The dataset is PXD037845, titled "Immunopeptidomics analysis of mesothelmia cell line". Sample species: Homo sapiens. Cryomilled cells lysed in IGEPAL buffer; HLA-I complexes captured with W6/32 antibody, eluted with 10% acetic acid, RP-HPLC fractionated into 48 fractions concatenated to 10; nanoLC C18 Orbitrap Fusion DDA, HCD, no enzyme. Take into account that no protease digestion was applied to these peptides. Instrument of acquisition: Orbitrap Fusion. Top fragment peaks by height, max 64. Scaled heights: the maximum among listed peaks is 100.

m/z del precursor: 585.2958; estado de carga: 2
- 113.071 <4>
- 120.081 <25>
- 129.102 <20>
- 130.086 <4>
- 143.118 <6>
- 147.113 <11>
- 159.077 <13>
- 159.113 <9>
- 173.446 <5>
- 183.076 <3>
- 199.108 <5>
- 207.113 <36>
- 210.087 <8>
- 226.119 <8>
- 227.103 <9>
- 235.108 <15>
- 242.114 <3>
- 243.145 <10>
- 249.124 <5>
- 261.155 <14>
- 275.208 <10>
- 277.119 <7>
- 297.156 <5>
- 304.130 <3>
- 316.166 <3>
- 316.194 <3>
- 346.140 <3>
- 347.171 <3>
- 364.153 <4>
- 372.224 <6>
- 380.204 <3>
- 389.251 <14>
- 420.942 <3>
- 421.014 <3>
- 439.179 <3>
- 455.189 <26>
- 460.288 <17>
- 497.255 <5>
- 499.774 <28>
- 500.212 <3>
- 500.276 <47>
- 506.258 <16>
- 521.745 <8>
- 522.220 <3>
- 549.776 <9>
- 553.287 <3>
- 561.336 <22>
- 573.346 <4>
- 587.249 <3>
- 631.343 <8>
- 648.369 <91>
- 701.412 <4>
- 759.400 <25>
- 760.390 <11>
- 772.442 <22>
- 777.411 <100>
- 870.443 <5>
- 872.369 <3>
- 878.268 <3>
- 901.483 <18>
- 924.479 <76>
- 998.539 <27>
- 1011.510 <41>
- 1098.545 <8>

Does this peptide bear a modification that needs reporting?
No reportable modification.

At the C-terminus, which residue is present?
Lysine (K).

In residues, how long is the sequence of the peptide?
Its length is 11 residues.

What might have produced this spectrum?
{"ASSFESTANKK": "secure, 99%"}

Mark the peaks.
120.081 -> F immonium, 129.102 -> y1-18, 130.086 -> y1-17, 147.113 -> y1, 159.077 -> b2, 207.113 -> internal SF-28, 235.108 -> internal SF, 243.145 -> internal NK, 249.124 -> internal FE-28, 275.208 -> y2, 277.119 -> internal FE, 346.140 -> internal SFE-18, 364.153 -> internal SFE, 372.224 -> y3-17, 380.204 -> y7-18^2, 389.251 -> y3, 460.288 -> y4, 497.255 -> y9-18^2, 506.258 -> y9^2, 522.220 -> b5, 549.776 -> y10^2, 561.336 -> y5, 631.343 -> y6-17, 648.369 -> y6, 759.400 -> y7-18, 760.390 -> y7-17, 777.411 -> y7, 924.479 -> y8, 1011.510 -> y9, 1098.545 -> y10

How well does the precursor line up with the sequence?
Against the calculated m/z of 585.2935, the error is +4.0 ppm.

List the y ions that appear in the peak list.
y1, y2, y3, y4, y5, y6, y7, y8, y9 and y10.

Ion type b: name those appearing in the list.
b2 and b5.

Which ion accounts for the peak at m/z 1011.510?
That's y9 at m/z 1011.510, in other words the last 9 residues (SFESTANKK), charge 1+.